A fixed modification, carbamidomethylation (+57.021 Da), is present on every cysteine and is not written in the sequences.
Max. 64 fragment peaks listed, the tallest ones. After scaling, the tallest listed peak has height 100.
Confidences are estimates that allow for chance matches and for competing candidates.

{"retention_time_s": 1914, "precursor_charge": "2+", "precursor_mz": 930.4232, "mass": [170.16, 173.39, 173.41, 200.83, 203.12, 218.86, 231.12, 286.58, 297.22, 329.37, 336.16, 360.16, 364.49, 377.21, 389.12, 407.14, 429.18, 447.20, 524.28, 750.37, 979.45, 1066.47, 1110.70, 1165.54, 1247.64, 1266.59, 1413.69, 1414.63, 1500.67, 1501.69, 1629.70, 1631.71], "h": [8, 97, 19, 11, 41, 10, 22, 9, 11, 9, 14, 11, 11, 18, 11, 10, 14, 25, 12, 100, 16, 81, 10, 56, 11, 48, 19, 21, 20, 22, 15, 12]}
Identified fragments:
y3 377.21
y4 524.28
y6 750.37
y8 979.45
y9 1066.47
y10 1165.54
y11 1266.59
y13 1500.67
y14 1629.70
b2 231.12
b3 360.16
b4 447.20
b4-H2O 429.18
a2 203.12
y13 isotope 1501.69
Proposed sequence: MVESFTVSNDPEFTEK
Reliability: confident, 99%
Competing matches: -
Molecular formula: C81H122N18O30S
Mass error: +1.3 ppm
Observed mass: 1858.832 Da
Residues the ladder does not order: M1-V2, N9-D10, P11-E12, T14-K16

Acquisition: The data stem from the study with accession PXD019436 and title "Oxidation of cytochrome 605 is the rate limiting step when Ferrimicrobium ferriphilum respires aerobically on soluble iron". The analysed material came from Ferrimicrobium acidiphilum DSM 19497. Sample details: run type: fraction series; strain: DSM 19497; material: cells; fraction: basic reverse phase fraction 07. Digestion: trypsin. Measured on Orbitrap Fusion (HCD).